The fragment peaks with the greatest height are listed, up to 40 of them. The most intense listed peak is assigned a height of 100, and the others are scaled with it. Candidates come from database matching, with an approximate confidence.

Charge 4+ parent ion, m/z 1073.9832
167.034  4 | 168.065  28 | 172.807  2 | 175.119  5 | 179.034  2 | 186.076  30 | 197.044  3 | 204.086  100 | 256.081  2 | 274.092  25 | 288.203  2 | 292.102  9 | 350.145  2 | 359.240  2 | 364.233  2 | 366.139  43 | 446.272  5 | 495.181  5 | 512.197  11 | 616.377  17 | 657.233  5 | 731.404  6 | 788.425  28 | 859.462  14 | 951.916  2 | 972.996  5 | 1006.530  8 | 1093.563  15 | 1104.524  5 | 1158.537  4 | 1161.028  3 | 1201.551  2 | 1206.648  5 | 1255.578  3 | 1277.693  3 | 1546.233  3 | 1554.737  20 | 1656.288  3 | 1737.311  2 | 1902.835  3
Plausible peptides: not identified
Measured neutral mass: 4291.904 Da

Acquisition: For digestion, trypsin was used. The data were collected using HCD fragmentation.